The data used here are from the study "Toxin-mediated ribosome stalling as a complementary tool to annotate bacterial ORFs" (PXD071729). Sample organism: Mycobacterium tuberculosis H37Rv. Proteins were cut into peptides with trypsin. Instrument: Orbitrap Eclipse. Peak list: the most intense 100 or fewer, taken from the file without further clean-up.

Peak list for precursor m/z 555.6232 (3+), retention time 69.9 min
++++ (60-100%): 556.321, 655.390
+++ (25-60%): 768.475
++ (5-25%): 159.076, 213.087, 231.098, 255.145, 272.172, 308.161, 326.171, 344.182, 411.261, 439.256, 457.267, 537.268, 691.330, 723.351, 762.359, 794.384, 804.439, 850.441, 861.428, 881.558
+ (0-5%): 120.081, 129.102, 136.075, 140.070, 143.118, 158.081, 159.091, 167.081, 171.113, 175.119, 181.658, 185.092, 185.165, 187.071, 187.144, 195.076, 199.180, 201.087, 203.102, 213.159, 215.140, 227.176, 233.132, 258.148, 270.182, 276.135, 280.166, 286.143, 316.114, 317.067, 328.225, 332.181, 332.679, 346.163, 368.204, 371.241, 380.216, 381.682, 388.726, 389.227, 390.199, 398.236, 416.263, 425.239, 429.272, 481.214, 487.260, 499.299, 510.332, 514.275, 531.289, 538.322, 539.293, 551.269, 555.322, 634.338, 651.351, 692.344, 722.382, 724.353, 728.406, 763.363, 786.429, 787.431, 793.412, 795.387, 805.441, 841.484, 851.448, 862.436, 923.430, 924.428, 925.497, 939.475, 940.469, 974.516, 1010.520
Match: GQGHTPLLVAC[Carbamidomethyl]DLQR, 90%
Precursor error: +0.8 ppm; Explained intensity: 11%; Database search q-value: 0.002; Taxon: Mycobacterium tuberculosis
Peak identities:
175.119,y1
346.163,y5 2+
381.682,y6 2+
416.263,y3
481.214,b5
531.289,y4
634.338,y11-H2O 2+
691.330,y5
762.359,y6
763.363,y6 isotope
786.429,b8-H2O
787.431,b8-H2O isotope
804.439,b8
805.441,b8 isotope
861.428,y7
862.436,y7 isotope
974.516,y8